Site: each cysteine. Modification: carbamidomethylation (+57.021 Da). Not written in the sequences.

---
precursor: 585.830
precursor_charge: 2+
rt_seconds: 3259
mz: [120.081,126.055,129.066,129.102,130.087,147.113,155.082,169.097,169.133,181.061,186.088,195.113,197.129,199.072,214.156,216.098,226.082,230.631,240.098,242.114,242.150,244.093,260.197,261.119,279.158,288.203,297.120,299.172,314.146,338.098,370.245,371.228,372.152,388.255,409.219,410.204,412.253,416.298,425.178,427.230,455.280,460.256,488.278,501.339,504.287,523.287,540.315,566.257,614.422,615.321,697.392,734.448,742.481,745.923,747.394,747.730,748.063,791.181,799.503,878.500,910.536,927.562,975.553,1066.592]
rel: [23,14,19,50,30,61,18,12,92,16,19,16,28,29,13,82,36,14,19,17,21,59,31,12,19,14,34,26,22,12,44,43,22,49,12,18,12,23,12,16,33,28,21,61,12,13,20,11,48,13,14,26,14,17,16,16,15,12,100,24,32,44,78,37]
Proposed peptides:
- NEQGQLIQIK [50%]
- NEQGQIIQLK [50%]
Leucine and isoleucine cannot be told apart here.
Fragment matches, taking the likeliest candidate:
129.10 y1-H2O
130.09 y1-NH3
147.11 y1
216.10 a2
226.08 b2-H2O
244.09 b2
260.20 y2
299.17 int. GQL
314.15 int. QGQ
370.25 y3-H2O
371.23 y3-NH3
372.15 b3
388.26 y3
412.25 int. GQLI
427.23 int. QGQL
501.34 y4
614.42 y5
742.48 y6
799.50 y7
910.54 y8-NH3
927.56 y8

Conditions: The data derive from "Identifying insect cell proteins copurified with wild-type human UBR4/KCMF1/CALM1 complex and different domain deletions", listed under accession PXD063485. The sample was prepared from Trichoplusia ni. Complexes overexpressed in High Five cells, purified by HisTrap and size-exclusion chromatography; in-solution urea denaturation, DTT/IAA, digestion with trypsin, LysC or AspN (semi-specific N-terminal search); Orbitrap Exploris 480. Recorded for this sample: strain: High Five cells; material: purified recombinant human UBR4/KCMF1/CALM1 complex with copurified insect proteins; extract: HisTrap affinity and size-exclusion purification. Digested with trypsin. Instrument: Orbitrap Exploris 480, HCD.